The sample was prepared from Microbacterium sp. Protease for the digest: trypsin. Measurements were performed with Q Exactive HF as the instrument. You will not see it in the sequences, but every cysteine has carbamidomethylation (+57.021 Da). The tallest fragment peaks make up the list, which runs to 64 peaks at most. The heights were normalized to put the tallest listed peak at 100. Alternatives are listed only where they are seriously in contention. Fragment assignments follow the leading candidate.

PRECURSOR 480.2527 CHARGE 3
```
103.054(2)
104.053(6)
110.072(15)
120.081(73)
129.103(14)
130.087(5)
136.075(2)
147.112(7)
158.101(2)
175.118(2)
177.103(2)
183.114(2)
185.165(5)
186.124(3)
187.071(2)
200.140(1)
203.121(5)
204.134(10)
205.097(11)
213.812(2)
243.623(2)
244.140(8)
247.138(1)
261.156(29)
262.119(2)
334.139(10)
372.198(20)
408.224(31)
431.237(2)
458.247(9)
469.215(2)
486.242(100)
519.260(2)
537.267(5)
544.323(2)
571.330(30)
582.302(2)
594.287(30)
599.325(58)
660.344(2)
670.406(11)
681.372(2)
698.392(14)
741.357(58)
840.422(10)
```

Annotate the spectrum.
y1 +K (147.112); y2 +G (204.134); y3 +G (261.156); y4 +F (408.224); y5 +E (537.267); y6 +G (594.287); y7 +F (741.357); y8 +V (840.422); b2 +RS (244.140); b3 +Q (372.198); b4 +N (486.242); b4^2+ (243.623); b5 +L (599.325); b6 +V (698.392); y1-18 (129.103); y1-17 (130.087); y2-18 (186.124); y5-18 (519.260); b4-17 (469.215); b5-17 (582.302); b6-17 (681.372); a4 (458.247); a5 (571.330); internal FG-28 (177.103); internal GE (187.071); internal FG (205.097); internal FGG (262.119); internal FGE (334.139); immonium F (120.081)

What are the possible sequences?
RSQNLVFGEFGGK
How sure: near certain, 99%

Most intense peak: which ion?
Ion b4 is the peak at m/z 486.242: the first 4 residues (RSQN), charge 1+.

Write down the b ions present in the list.
b2, b3, b4, b5 and b6.